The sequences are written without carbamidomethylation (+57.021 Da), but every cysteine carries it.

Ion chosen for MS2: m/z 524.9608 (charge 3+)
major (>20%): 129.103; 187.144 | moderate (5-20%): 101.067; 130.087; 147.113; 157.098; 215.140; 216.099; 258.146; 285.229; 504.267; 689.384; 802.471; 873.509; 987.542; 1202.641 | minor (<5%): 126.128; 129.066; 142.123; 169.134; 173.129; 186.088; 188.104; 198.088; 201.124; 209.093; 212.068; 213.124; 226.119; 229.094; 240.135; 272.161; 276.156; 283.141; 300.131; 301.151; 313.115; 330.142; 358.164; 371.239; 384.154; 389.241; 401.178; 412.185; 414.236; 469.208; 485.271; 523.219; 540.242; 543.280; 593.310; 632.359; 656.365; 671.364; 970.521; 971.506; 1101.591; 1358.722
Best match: TLGVTNNAIGKDIEK
Est. probability: 99%
PTMs: none | Calculated mass: 1571.8519 Da | Precursor mass error: +5.5 ppm | Bond coverage: 13 of 14 | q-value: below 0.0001 | From protein: Flagellin (flaB, A0A0B7GSK7) | Residues the ladder does not order: T1-L2
Interpreted peaks:
mz,ion
147.113,y1 +K
276.156,y2 +E
389.241,y3 +I
504.267,y4 +D
632.359,y5 +K
689.384,y6 +G
802.471,y7 +I
873.509,y8 +A
987.542,y9 +N
1101.591,y10 +N
1202.641,y11 +T
1358.722,y13 +GV
215.140,b2 +TL
272.161,b3 +G
129.103,y1-H2O
130.087,y1-NH3
258.146,y2-H2O
970.521,y9-NH3
485.271,y9-H2O^2+
593.310,y11-NH3^2+
187.144,a2
157.098,int. GV
173.129,int. VT-CO
186.088,int. NA
188.104,int. TN-CO
198.088,int. TN-H2O
201.124,int. VT
216.099,int. TN
229.094,int. NN
300.131,int. NNA
301.151,int. GKD
330.142,int. TNN
358.164,int. DIE
401.178,int. TNNA
414.236,int. IGKD

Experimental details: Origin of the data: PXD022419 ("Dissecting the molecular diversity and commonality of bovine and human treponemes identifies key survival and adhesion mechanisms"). Experimental condition: material: cell pellet. Digest: trypsin. Measurements were performed with Q Exactive as the instrument.